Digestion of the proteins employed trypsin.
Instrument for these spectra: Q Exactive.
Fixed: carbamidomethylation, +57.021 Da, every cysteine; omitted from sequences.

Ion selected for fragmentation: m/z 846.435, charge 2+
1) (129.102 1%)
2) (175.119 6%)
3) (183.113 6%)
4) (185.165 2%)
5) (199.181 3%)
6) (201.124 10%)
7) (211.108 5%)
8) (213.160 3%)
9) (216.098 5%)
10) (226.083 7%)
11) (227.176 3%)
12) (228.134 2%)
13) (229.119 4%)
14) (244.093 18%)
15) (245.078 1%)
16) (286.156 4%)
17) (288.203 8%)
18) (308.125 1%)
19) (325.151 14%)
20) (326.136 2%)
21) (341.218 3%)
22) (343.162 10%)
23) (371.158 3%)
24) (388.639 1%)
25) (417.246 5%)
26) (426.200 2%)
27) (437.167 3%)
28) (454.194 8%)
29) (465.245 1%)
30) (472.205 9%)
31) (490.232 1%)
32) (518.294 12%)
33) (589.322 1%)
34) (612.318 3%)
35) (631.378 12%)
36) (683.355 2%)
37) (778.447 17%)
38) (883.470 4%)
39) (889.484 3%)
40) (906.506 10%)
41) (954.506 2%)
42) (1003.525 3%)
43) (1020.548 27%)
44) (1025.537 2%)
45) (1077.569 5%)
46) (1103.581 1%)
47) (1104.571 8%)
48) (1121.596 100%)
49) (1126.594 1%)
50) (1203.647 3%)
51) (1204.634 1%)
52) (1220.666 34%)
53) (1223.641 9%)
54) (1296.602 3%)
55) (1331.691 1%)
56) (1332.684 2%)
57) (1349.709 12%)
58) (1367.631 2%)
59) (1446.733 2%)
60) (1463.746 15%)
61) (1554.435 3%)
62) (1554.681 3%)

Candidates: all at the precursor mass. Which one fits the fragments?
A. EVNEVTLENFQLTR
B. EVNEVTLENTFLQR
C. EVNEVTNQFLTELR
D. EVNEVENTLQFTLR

It's C: EVNEVTNQFLTELR. Matched b and y ions per candidate: 9 for A, 9 for B, 15 for C and 9 for D.

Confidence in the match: almost certain, 99%
Peak annotations: 175.119 -> y1; 201.124 -> a2; 211.108 -> b2-H2O; 216.098 -> internal TN; 226.083 -> internal NE-H2O; 229.119 -> b2; 244.093 -> internal NE; 288.203 -> y2; 325.151 -> b3-H2O; 326.136 -> b3-NH3; 343.162 -> b3; 417.246 -> y3; 454.194 -> b4-H2O; 472.205 -> b4; 518.294 -> y4; 631.378 -> y5; 778.447 -> y6; 889.484 -> y7-NH3; 906.506 -> y7; 1003.525 -> y8-NH3; 1020.548 -> y8; 1103.581 -> y9-H2O; 1104.571 -> y9-NH3; 1121.596 -> y9; 1203.647 -> y10-NH3; 1220.666 -> y10; 1331.691 -> y11-H2O; 1332.684 -> y11-NH3; 1349.709 -> y11; 1446.733 -> y12-NH3; 1463.746 -> y12
Apparently also in the isolation window: IINEPTAASLAFGFNK, charge 2, m/z 846.95; its peaks: 227.176 -> b2; 341.218 -> b3; 465.245 -> y4; 612.318 -> y5; 683.355 -> y6; 883.470 -> y8; 954.506 -> y9; 1025.537 -> y10; 1126.594 -> y11; 1223.641 -> y12